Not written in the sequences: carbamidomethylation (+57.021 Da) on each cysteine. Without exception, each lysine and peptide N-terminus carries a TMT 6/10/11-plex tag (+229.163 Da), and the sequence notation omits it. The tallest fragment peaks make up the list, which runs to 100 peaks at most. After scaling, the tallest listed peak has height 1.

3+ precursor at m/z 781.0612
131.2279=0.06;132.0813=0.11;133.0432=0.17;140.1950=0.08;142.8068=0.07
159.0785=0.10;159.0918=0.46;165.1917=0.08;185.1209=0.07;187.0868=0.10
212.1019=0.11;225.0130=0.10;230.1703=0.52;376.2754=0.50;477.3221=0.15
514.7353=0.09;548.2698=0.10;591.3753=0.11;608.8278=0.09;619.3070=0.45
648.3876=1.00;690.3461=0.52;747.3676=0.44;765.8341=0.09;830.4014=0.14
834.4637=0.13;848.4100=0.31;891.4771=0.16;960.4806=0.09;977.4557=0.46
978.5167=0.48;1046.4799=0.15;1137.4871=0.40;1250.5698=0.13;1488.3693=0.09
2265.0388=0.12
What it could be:
  SCAAAGTECLISGWGNTK, almost certain
Modifications: only the fixed ones; Monoisotopic mass: 2340.1608 Da; Mass error: +0.4 ppm; Cleavages seen: 15 of 17; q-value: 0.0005
Labelled peaks: immonium C(cam) (133.04), immonium W (159.09), cleaved tag (230.17), y(1) (376.28), y(2) (477.32), b(3) (548.27), y(3) (591.38), b(4) (619.31), y(4) (648.39), b(5) (690.35), b(6) (747.37), b(7)-H2O (830.40), y(5) (834.46), b(7) (848.41), y(6) (891.48), b(8) (977.46), y(7) (978.52), b(9) (1137.49), b(10) (1250.57)

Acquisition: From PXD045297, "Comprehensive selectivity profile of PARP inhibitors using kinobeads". This one is from Homo sapiens. Sample conditions: material: lysate mix of HEK293, K-562, HepG2 cells and placenta; method: kinobeads pull-down, TMT labelled. The sample was digested using trypsin.